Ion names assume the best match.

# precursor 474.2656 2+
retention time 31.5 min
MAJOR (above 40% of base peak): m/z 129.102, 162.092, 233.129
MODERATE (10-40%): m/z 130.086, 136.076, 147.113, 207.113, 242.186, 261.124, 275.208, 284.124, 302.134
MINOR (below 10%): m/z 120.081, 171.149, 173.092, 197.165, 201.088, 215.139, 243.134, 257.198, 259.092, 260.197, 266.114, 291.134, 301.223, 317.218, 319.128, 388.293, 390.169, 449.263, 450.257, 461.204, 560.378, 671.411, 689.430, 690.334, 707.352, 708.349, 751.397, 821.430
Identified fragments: 129.10 y1-18, 130.09 y1-17, 147.11 y1, 242.19 b2, 317.22 y3, 260.20 y2
Best hit: KIEEMGIK - very likely, 90%
Calculated monoisotopic mass: 946.5158 Da
Bonds covered: 4 of 7
From protein: Glycine reductase complex proprotein GrdE2 (grdE-2, Q73KU7)
Organism: Treponema denticola
Neutral mass: 946.517 Da
Residues the ladder does not order: K1-I2, E3-M5

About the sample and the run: Biological source: Treponema denticola ATCC 35405. Sample conditions: strain: ATCC 35405. Proteins were digested with trypsin. MS instrument: Q Exactive | fragmentation: HCD.